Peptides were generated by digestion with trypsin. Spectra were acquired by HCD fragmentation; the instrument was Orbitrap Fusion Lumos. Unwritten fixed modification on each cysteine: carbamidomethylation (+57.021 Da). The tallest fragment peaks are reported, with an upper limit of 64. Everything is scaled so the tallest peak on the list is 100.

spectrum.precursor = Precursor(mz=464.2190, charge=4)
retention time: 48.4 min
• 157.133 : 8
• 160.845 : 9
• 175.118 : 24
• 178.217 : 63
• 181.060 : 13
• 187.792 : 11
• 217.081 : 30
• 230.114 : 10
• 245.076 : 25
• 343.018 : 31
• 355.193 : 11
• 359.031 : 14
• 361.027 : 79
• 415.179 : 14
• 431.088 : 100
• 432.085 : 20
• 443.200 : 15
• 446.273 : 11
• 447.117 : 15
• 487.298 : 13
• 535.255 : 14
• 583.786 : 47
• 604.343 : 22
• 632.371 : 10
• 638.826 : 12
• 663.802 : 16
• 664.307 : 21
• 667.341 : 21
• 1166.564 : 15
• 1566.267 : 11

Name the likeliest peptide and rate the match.
DELGICPCK[+114.0429]HAFHR 99%

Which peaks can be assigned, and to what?
175.118  y1
217.081  a2
245.076  b2
415.179  b4
535.255  y7++
583.786  y8++
663.802  y9++
664.307  y9++ 13C
667.341  y5
1166.564  y8

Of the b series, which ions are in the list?
b2 and b4.

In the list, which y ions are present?
y1, y5, y7, y8 and y9.

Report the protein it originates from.
RING finger protein 24 (RNF24, Q9Y225), residues 89 to 102.